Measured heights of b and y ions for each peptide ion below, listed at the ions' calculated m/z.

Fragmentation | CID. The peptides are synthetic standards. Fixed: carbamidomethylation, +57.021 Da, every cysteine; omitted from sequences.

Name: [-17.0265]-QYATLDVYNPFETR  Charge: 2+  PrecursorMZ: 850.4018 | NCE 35
276.1666 6 <y2>
346.1397 2 <b3>
405.2092 3 <y3>
447.1874 11 <b4>
552.2776 5 <y4>
560.2715 18 <b5>
570.7697 2 <y9++>
627.3117 2 <y10++>
649.3304 78 <y5>
675.2985 46 <b6>
677.8355 13 <y11++>
713.3541 19 <y12++>
763.3734 100 <y6>
774.3668 87 <b7>
794.8857 1 <y13++>
926.4366 96 <y7>
937.4302 74 <b8>
1025.5051 26 <y8>
1051.4731 19 <b9>
1140.5320 48 <y9>
1148.5259 1 <b10>
1253.6161 9 <y10>
1295.5942 4 <b11>
1424.6368 10 <b12>
1425.7009 7 <y12>
1525.6846 2 <b13>

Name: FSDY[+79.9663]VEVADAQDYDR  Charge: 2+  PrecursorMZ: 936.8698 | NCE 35
290.1459 2 <y2>
453.2092 11 <y3>
477.2016 2 <y8++>
568.2361 15 <y4>
593.1643 12 <b4>
640.7913 7 <y11++>
692.2327 18 <b5>
696.2947 18 <y5>
762.3062 3 <y12++>
767.3318 29 <y6>
819.8196 7 <y13++>
821.2753 32 <b6>
863.3356 14 <y14++>
882.3588 64 <y7>
920.3438 62 <b7>
953.3959 100 <y8>
991.3809 25 <b8>
1052.4644 40 <y9>
1106.4078 15 <b9>
1177.4449 9 <b10>
1181.5070 38 <y10>
1280.5753 8 <y11>
1305.5035 8 <b11>
1420.5304 6 <b12>
1523.6050 3 <y12>
1583.5938 2 <b13>
1638.6320 2 <y13>
1698.6207 5 <b14>

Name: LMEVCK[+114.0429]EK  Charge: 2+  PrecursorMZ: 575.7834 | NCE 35
245.1318 24 <b2>
276.1554 7 <y2>
374.1744 26 <b3>
389.1998 2 <y5++>
453.7211 13 <y6++>
473.2428 12 <b4>
502.7306 6 <b7++>
518.2933 58 <y3>
519.2413 42 <y7++>
633.2735 5 <b5>
678.3239 57 <y4>
777.3923 53 <y5>
875.4114 7 <b6>
906.4349 100 <y6>
1004.4540 12 <b7>
1037.4755 4 <y7>

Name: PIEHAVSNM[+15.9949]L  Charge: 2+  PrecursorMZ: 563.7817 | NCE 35
211.1441 1 <b2>
279.1373 16 <y2>
340.1867 3 <b3>
393.1802 8 <y3>
394.1920 4 <y7++>
424.7167 6 <b8++>
477.2456 6 <b4>
480.2122 45 <y4>
498.2344 100 <b9++>
515.2553 3 <y9++>
548.2827 14 <b5>
579.2807 8 <y5>
647.3511 74 <b6>
650.3178 4 <y6>
734.3832 10 <b7>
787.3767 5 <y7>
848.4261 9 <b8>
916.4193 5 <y8>
995.4615 3 <b9>

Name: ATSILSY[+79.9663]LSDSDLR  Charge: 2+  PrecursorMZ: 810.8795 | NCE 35
288.2030 23 <y2>
373.2082 6 <b4>
403.2299 8 <y3>
486.2922 11 <b5>
490.2620 29 <y4>
568.2370 1 <y9++>
573.3243 4 <b6>
605.2889 53 <y5>
624.7791 12 <y10++>
681.3210 7 <y11++>
692.3210 50 <y6>
724.8371 10 <y12++>
775.3609 3 <y13++>
805.4050 15 <y7>
816.3539 2 <b7>
929.4380 21 <b8>
1016.4700 21 <b9>
1048.4347 38 <y8>
1131.4969 25 <b10>
1135.4667 100 <y9>
1218.5289 8 <b11>
1248.5508 59 <y10>
1333.5559 10 <b12>
1361.6349 2 <y11>
1446.6400 11 <b13>
1448.6669 2 <y12>

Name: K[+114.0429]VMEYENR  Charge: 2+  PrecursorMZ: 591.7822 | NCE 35
175.1190 4 <y1>
289.1619 9 <y2>
342.2136 23 <b2>
418.2045 13 <y3>
421.1791 1 <y6++>
470.7133 1 <y7++>
473.2541 21 <b3>
504.7264 2 <b7++>
581.2678 27 <y4>
602.2966 8 <b4>
710.3104 33 <y5>
765.3600 10 <b5>
841.3509 100 <y6>
894.4026 6 <b6>
940.4193 5 <y7>
1008.4455 4 <b7>

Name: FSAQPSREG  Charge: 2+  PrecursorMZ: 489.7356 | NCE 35
205.0819 1 <y2>
235.1077 11 <b2>
273.1375 2 <y5++>
306.1448 3 <b3>
361.1830 2 <y3>
372.6854 2 <y7++>
416.2014 7 <y8++>
434.2034 48 <b4>
448.2150 1 <y4>
452.2196 7 <b8++>
531.2562 2 <b5>
545.2678 100 <y5>
618.2882 1 <b6>
673.3264 11 <y6>
744.3635 14 <y7>
774.3893 3 <b7>
831.3955 2 <y8>